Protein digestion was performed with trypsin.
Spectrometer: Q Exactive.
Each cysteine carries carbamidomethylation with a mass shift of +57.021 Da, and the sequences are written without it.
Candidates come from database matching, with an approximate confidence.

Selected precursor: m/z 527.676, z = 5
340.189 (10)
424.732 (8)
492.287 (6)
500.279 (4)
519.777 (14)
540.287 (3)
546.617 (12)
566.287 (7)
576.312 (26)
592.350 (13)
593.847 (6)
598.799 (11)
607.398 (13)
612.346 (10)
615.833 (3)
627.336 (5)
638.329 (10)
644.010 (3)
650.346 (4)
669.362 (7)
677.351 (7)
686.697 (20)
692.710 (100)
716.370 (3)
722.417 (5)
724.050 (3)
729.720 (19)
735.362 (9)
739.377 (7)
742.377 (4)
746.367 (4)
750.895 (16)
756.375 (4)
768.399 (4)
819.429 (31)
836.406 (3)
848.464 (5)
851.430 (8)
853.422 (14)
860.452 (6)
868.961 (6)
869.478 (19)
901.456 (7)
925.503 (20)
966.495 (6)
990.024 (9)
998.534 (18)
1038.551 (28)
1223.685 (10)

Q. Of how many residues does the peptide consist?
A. It has 23 residues.

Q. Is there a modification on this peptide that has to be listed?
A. Nope.

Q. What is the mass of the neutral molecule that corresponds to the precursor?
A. 2633.344 Da, found by subtracting 1.00728 from the m/z and multiplying the difference by 5.

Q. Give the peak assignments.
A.
340.189 internal-PEI
546.617 y13+++
576.312 internal-PEIVH
607.398 y5
612.346 y10++
669.362 y11++
692.710 y17+++
722.417 y6
739.377 internal-PEIVHY
742.377 y12-NH3++
750.895 y12++
819.429 y13++
860.452 y14-NH3++
868.961 y14++
869.478 y7
925.503 y15++
990.024 y16++
998.534 y8
1038.551 y17++
1223.685 y10

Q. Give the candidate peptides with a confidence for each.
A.
1) AGGFPEPEIVHYNPKEFDFGKKK, 99%

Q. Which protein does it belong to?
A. Chloroplast stem-loop binding protein of 41 kDa b, chloroplastic (CSP41B, Q9SA52), residues 291 to 313; the same sequence is also encoded elsewhere (other genes: 1).

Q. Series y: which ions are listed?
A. y5, y6, y7, y8, y10, y11, y12, y13, y14, y15, y16 and y17.

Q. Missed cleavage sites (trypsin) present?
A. 3, on the C-terminal side of K15, K21 and K22.